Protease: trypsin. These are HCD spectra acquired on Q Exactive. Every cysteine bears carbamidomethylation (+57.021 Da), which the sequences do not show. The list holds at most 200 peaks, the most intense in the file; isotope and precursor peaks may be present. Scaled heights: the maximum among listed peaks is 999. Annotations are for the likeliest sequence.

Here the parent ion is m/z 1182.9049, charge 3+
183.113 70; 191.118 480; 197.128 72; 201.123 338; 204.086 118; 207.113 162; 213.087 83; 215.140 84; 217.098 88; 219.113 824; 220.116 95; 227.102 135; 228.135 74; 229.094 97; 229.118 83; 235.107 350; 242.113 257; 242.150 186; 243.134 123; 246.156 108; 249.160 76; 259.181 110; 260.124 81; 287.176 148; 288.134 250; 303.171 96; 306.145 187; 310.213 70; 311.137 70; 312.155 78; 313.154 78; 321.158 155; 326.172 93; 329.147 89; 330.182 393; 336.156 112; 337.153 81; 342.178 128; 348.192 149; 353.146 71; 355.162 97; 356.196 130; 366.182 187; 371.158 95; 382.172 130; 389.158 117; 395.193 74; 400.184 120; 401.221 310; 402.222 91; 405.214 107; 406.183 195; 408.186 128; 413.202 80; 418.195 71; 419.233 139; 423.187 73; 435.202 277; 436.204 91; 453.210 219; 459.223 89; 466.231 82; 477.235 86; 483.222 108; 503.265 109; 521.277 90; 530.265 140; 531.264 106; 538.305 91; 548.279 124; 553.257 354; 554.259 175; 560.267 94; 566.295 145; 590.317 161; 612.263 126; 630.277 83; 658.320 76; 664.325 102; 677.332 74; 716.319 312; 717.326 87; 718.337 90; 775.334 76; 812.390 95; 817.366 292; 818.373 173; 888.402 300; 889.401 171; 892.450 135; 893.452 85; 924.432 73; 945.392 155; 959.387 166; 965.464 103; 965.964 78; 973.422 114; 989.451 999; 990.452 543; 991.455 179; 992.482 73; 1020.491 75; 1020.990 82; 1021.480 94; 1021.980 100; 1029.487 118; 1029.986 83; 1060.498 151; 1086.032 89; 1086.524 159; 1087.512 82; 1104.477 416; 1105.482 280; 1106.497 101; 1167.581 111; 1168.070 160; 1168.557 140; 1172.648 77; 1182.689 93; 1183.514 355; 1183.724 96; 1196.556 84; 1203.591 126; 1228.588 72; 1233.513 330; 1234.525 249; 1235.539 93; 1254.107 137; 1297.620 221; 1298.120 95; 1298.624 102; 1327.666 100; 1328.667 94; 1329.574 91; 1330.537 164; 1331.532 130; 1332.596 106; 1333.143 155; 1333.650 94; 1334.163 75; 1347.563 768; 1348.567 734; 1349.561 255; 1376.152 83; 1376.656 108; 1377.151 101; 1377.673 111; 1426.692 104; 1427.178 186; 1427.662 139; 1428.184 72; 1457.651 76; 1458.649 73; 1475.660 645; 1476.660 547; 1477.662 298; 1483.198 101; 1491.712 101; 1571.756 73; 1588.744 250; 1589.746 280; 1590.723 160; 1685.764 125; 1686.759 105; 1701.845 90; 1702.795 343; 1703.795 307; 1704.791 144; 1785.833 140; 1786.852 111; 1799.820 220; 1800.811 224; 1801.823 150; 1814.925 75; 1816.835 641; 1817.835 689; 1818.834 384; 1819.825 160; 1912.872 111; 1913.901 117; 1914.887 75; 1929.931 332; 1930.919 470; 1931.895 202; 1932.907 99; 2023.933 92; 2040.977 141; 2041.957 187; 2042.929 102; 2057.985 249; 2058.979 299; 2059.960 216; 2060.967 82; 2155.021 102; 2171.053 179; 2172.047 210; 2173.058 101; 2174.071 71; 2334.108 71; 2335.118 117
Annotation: 246.156 [y2 +AR] | 406.183 [y3 +C] | 553.257 [y4 +F] | 716.319 [y5 +Y] | 817.366 [y6 +T] | 888.402 [y7 +A] | 989.451 [y8 +T] | 1104.477 [y9 +D] | 1233.513 [y10 +E] | 1347.563 [y11 +N] | 1475.660 [y12 +K] | 1588.744 [y13 +L] | 1702.795 [y14 +N] | 1816.835 [y15 +N] | 1929.931 [y16 +I] | 965.464 [y16++] | 2057.985 [y17 +Q] | 1029.487 [y17++] | 2171.053 [y18 +L] | 1086.032 [y18++] | 2334.108 [y19 +Y] | 1167.581 [y19++] | 1376.152 [y24++] | 1426.692 [y25++ +T] | 219.113 [b2 +FA] | 366.182 [b3 +F] | 453.210 [b4 +S] | 566.295 [b5 +L] | 389.158 [y3-NH3] | 400.184 [y6-H2O++] | 1329.574 [y11-H2O] | 1330.537 [y11-NH3] | 1457.651 [y12-H2O] | 1685.764 [y14-NH3] | 1799.820 [y15-NH3] | 1912.872 [y16-NH3] | 2040.977 [y17-NH3] | 1020.491 [y17-H2O++] | 435.202 [b4-H2O] | 548.279 [b5-H2O] | 677.332 [b6-H2O] | 191.118 [a2] | 538.305 [a5] | 183.113 [internal-SL-H2O] | 201.123 [internal-SL] | 207.113 [internal-FS-CO] | 215.140 [internal-LE-CO] | 217.098 [internal-FS-H2O] | 228.135 [internal-IN] | 229.094 [internal-NN] | 235.107 [internal-FS] | 242.113 [internal-TSA-H2O] | 242.150 [internal-LQ] | 243.134 [internal-LE] | 260.124 [internal-TSA] | 288.134 [internal-AFS-H2O] | 306.145 [internal-AFS] | 311.137 [internal-YF] | 330.182 [internal-FSL-H2O] | 336.156 [internal-TAY] | 342.178 [internal-INN] | 348.192 [internal-FSL] | 356.196 [internal-QIN] | 405.214 [internal-YLQ] | 423.187 [internal-STAY] | 477.235 [internal-FSLE] | 483.222 [internal-ATYF] | 220.116 [b2 M+1] | 436.204 [b4-H2O M+1] | 554.259 [y4 M+1] | 717.326 [y5 M+1] | 818.373 [y6 M+1] | 889.401 [y7 M+1] | 965.964 [y16++ M+1] | 990.452 [y8 M+1] | 991.455 [y8 M+2] | 1020.990 [y17-H2O++ M+1] | 1029.986 [y17++ M+1] | 1086.524 [y18++ M+1] | 1105.482 [y9 M+1] | 1234.525 [y10 M+1] | 1331.532 [y11-NH3 M+1] | 1348.567 [y11 M+1] | 1349.561 [y11 M+2] | 1376.656 [y24++ M+1] | 1377.151 [y24++ M+2] | 1458.649 [y12-H2O M+1] | 1476.660 [y12 M+1] | 1477.662 [y12 M+2] | 1589.746 [y13 M+1] | 1686.759 [y14-NH3 M+1] | 1703.795 [y14 M+1] | 1704.791 [y14 M+2] | 1800.811 [y15-NH3 M+1] | 1801.823 [y15-NH3 M+2] | 1817.835 [y15 M+1] | 1818.834 [y15 M+2] | 1819.825 [y15 M+3] | 1930.919 [y16 M+1] | 2058.979 [y17 M+1] | 2172.047 [y18 M+1] | 2173.058 [y18 M+2] | 2174.071 [y18 M+3] | 2335.118 [y19 M+1]
Putative IDs: {"FAFSLETSASTAYLQINNLKNEDTATYFCAR": "99%"}
Modified residues: only the fixed ones
Molecular formula: C157H236N40O52S
Theoretical neutral mass: 3545.6773 Da
Matched intensity: 68%
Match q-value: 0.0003